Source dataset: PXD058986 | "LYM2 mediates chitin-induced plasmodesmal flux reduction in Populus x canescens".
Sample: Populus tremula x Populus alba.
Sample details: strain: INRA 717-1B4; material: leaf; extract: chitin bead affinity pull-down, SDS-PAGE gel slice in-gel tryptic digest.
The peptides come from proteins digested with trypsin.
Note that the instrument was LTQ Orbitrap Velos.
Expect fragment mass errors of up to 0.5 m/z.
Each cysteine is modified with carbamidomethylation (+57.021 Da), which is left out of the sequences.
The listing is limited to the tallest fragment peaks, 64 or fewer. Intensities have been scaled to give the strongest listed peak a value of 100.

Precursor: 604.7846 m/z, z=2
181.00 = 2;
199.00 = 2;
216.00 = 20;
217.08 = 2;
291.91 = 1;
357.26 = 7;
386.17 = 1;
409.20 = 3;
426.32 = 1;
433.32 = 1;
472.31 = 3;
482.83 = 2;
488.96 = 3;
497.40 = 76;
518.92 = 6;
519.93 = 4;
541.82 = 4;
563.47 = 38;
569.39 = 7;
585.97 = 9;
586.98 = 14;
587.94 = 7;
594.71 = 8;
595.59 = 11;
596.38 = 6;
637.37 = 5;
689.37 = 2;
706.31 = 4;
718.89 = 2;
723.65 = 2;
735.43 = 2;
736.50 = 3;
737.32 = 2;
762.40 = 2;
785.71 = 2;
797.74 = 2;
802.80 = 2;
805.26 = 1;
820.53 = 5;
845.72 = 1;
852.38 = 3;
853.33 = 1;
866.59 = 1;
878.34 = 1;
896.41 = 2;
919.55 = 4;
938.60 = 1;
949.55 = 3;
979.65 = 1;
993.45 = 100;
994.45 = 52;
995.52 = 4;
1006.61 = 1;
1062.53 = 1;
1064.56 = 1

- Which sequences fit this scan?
  SQPCTYDPLK
P(correct): 99%

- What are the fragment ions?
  [(357.26, "y3+"), (472.31, "y4+"), (736.50, "y6+"), (896.41, "y7+"), (993.45, "y8+"), (497.40, "y8++"), (216.00, "b2+"), (852.38, "b7+"), (595.59, "prec-H2O++"), (853.33, "b7+ M+1"), (994.45, "y8+ M+1")]

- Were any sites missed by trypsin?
  No site was missed.